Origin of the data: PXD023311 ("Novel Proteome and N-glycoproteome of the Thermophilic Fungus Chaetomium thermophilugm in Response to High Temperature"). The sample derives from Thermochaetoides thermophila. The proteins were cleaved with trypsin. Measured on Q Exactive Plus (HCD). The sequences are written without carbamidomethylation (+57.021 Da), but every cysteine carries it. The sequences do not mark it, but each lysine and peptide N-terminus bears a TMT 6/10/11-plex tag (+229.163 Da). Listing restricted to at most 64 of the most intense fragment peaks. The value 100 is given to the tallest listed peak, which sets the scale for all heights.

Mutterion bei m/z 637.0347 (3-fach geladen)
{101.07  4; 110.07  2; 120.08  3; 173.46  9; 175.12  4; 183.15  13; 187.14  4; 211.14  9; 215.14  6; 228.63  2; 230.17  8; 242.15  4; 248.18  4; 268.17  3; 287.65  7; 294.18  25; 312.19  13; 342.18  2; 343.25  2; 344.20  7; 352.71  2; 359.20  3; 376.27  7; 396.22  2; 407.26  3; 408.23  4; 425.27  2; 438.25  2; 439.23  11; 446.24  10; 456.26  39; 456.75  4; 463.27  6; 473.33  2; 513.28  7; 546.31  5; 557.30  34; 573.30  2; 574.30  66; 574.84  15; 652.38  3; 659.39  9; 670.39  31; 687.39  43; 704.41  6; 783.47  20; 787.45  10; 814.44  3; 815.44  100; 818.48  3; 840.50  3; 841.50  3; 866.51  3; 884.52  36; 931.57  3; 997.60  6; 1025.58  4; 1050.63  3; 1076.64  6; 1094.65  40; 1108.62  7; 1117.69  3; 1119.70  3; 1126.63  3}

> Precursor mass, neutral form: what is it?
1908.082 Da; that is (m/z − 1.00728) times 3.

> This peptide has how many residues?
15 residues long.

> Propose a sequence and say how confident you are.
- SEQLQPLTLLTPPSR, probability 99%

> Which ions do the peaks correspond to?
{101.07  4 imm(Q); 110.07  2 ?; 120.08  3 ?; 173.46  9 ?; 175.12  4 y1; 183.15  13 int PL-28; 187.14  4 int LT-28; 211.14  9 int PL; 215.14  6 int LT; 228.63  2 y4(2+); 230.17  8 whole tag; 242.15  4 int QL; 248.18  4 ?; 268.17  3 ?; 287.65  7 ?; 294.18  25 int PLT-18; 312.19  13 int PLT; 342.18  2 y3-17; 343.25  2 ?; 344.20  7 ?; 352.71  2 ?; 359.20  3 y3; 376.27  7 ?; 396.22  2 ?; 407.26  3 ?; 408.23  4 ?; 425.27  2 int PLTL; 438.25  2 y4-18; 439.23  11 y4-17; 446.24  10 b2; 456.26  39 y4; 456.75  4 ?; 463.27  6 ?; 473.33  2 ?; 513.28  7 ?; 546.31  5 a3; 557.30  34 y5; 573.30  2 ?; 574.30  66 b3; 574.84  15 ?; 652.38  3 y6-18; 659.39  9 y12-18(2+); 670.39  31 y6; 687.39  43 b4; 704.41  6 ?; 783.47  20 y7; 787.45  10 a5; 814.44  3 ?; 815.44  100 b5; 818.48  3 ?; 840.50  3 ?; 841.50  3 ?; 866.51  3 y8-18; 884.52  36 y8; 931.57  3 ?; 997.60  6 y9; 1025.58  4 b7; 1050.63  3 ?; 1076.64  6 y10-18; 1094.65  40 y10; 1108.62  7 b8-18; 1117.69  3 ?; 1119.70  3 ?; 1126.63  3 b8}

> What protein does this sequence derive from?
Twinfilin (CTHT_0021560, G0S3K3, Chaetomium thermophilum), residues 33 to 47.

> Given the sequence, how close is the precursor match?
The m/z should be 637.0367 in theory, so the error is -3.2 ppm.

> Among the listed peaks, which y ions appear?
y1, y3, y4, y5, y6, y7, y8, y9 and y10.

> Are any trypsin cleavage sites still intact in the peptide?
Missed sites: 0.